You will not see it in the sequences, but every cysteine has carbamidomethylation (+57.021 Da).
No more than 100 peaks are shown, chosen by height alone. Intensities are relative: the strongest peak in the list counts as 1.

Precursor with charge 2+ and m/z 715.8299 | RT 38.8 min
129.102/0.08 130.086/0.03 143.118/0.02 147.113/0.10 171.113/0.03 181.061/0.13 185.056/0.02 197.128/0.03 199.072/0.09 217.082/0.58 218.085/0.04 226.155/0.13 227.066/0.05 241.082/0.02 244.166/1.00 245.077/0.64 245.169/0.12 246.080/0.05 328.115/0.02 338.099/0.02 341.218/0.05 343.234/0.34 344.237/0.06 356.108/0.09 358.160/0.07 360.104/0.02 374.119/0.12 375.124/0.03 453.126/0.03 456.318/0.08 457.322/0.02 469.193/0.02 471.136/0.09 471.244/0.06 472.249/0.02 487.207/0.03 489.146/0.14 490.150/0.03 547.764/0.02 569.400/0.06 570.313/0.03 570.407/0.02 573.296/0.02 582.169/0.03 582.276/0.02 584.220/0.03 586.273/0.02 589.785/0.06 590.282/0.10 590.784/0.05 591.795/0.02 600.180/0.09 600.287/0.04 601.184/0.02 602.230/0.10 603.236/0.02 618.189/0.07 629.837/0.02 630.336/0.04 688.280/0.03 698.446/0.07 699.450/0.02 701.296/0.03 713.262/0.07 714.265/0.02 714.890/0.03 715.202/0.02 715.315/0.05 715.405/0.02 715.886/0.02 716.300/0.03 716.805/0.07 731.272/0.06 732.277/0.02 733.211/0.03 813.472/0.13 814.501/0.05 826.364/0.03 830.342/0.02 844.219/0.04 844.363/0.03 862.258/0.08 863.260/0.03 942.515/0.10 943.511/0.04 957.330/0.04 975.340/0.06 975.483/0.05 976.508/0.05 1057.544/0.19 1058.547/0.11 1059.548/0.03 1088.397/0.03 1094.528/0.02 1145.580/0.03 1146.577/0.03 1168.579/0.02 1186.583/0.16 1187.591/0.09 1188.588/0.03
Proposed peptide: DEEDEDEIIVPK (confidence 99%)
Bonds covered: 10 of 11
Residues whose order the peaks leave open: D1-E2
Assigned peaks: 147.113 y1, 244.166 y2, 343.234 y3, 456.318 y4, 569.400 y5, 698.446 y6, 813.472 y7, 942.515 y8, 1057.544 y9, 1186.583 y10, 245.077 b2, 374.119 b3, 489.146 b4, 618.189 b5, 733.211 b6, 862.258 b7, 975.340 b8, 129.102 y1-H2O, 130.086 y1-NH3, 226.155 y2-H2O, 1168.579 y10-H2O, 227.066 b2-H2O, 356.108 b3-H2O, 471.136 b4-H2O, 600.180 b5-H2O, 957.330 b8-H2O, 217.082 a2, 197.128 int(VP), 358.160 int(DEI), 360.104 int(DED), 471.244 int(DEII), 487.207 int(EDEI), 218.085 a2 iso1, 245.169 y2 iso1, 246.080 b2 iso1, 344.237 y3 iso1, 375.124 b3 iso1, 457.322 y4 iso1, 472.249 int(DEII) iso1, 490.150 b4 iso1, 570.407 y5 iso1, 601.184 b5-H2O iso1, 699.450 y6 iso1, 863.260 b7 iso1, 943.511 y8 iso1, 1058.547 y9 iso1, 1059.548 y9 iso2, 1187.591 y10 iso1, 1188.588 y10 iso2

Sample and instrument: Sample organism: Homo sapiens. Fragmentation | HCD.